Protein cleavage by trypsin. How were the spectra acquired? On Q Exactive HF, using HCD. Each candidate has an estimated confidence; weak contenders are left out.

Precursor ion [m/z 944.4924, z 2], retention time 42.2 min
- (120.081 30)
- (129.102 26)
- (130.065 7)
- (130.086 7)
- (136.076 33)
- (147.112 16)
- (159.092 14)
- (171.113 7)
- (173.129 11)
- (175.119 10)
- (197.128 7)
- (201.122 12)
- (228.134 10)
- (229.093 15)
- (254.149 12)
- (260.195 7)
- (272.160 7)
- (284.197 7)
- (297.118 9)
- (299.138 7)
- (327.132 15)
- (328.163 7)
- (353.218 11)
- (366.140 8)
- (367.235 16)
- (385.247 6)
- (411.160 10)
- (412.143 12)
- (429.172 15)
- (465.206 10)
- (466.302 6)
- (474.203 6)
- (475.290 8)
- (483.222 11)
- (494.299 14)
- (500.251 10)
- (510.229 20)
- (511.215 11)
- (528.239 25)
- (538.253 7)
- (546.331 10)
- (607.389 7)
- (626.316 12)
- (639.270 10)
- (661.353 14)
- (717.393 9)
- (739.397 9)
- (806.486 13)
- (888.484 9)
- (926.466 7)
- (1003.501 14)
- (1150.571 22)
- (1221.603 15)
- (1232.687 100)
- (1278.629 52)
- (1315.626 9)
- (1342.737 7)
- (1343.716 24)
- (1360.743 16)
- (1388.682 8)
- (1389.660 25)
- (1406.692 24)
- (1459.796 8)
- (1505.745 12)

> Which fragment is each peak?
147.112 = y1 | 260.195 = y2 | 494.299 = y4 | 607.389 = y5 | 806.486 = y7 | 1232.687 = y11 | 1360.743 = y12 | 1459.796 = y13 | 429.172 = b4 | 528.239 = b5 | 129.102 = y1-H2O | 130.086 = y1-NH3 | 1342.737 = y12-H2O | 1343.716 = y12-NH3 | 297.118 = b3-H2O | 411.160 = b4-H2O | 412.143 = b4-NH3 | 510.229 = b5-H2O | 511.215 = b5-NH3 | 639.270 = b6-NH3 | 328.163 = internal NNV | 626.316 = internal PSEIAQ | 120.081 = imm F

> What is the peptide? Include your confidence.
{"EANNVQPSEIAQISFLK": "firm, 99%"}